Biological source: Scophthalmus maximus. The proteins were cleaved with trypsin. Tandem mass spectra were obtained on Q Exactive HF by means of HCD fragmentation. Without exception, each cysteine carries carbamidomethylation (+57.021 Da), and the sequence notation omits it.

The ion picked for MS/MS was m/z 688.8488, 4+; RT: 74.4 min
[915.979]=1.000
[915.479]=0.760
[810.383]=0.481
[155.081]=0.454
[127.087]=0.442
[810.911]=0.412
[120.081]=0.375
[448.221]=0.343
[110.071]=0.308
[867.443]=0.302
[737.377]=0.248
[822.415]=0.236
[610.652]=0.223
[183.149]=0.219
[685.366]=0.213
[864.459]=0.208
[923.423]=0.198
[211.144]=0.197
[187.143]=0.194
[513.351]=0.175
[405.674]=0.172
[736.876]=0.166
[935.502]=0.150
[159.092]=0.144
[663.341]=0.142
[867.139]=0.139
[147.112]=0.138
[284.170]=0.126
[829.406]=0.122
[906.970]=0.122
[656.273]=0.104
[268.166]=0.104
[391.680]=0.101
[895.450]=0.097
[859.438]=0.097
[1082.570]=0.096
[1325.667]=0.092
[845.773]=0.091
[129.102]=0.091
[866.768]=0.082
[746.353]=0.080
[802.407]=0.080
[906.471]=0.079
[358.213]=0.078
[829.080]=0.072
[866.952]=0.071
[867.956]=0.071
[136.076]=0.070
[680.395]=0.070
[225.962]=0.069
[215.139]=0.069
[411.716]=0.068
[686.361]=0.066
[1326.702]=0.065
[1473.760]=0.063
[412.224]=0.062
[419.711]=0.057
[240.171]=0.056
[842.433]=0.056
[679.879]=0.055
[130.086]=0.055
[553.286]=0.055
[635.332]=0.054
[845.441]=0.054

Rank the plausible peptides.
GPLEEM(ox)HIPLFFGWFLHSSVQHK
ID confidence: 99%
Also possible: -

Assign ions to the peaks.
110.071: imm H | 120.081: imm F | 127.087: a2 | 129.102: y1-H2O | 130.086: y1-NH3 | 147.112: y1 | 155.081: b2 | 159.092: imm W | 183.149: PL-CO internal | 211.144: PL internal | 240.171: a3 | 268.166: b3 | 284.170: y2 | 358.213: PLF internal | 405.674: b7++ | 411.716: y7++ | 412.224: y3 | 610.652: y15+++ | 663.341: y11++ | 685.366: y6 | 736.876: y12++ | 737.377: y12++ isotope | 822.415: y7 | 829.080: y20+++ | 866.768: y21+++ | 866.952: y14++ | 906.471: y15-H2O++ | 906.970: y15-NH3++ | 915.479: y15++ | 915.979: y15++ isotope | 923.423: b8 | 935.502: y8 | 1082.570: y9 | 1325.667: y11

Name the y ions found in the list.
y1, y2, y3, y6, y7, y8, y9, y11, y12, y14, y15, y20 and y21.